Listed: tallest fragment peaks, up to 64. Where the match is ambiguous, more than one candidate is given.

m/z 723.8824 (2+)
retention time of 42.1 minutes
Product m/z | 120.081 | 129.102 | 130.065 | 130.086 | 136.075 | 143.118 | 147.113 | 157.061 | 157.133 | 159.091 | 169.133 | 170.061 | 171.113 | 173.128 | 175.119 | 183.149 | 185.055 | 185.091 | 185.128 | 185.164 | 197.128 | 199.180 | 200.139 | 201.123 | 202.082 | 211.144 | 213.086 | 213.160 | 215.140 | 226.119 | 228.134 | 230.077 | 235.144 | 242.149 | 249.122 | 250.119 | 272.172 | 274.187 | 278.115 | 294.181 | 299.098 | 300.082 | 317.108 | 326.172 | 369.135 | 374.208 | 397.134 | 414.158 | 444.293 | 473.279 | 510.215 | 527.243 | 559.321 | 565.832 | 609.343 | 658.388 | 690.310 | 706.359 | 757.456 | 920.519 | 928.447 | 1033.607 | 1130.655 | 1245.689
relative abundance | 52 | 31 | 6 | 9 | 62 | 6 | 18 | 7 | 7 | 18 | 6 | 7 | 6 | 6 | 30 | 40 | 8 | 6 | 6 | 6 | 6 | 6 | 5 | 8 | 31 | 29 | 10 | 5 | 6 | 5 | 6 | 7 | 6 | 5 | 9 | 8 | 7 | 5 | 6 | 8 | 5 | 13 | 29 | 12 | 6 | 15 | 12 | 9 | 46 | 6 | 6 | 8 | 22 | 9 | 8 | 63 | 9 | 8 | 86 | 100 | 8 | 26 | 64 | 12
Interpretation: SNDPLYVVDGIVR (99%)
Formula: C64H103N17O21
Mass error: -0.8 ppm
Share of listed intensity explained: 73%
Cleavages seen: 10 of 12
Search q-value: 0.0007
Order not fixed by the main ion series: S1-N2, G10-I11
Annotated peaks: imm. Y = 136.075, internal GI-CO = 143.118, internal GI = 171.113, y1 = 175.119, internal PL-CO = 183.149, b2-NH3 = 185.055, internal DP-CO = 185.091, internal IV-CO = 185.164, b2 = 202.082, internal PL = 211.144, internal DP = 213.086, internal IV = 213.160, internal ND = 230.077, y2 = 274.187, b3-H2O = 299.098, b3-NH3 = 300.082, b3 = 317.108, internal DPL = 326.172, internal PLY = 374.208, b4-NH3 = 397.134, b4 = 414.158, y4 = 444.293, internal PLYV = 473.279, b5-NH3 = 510.215, b5 = 527.243, y5 = 559.321, y10²⁺ = 565.832, y6 = 658.388, b6 = 690.310, y7 = 757.456, y8 = 920.519, y9 = 1033.607, y10 = 1130.655, y11 = 1245.689

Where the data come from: Digest: trypsin. The fragmentation method was HCD, and the measurements were made on Q Exactive HF.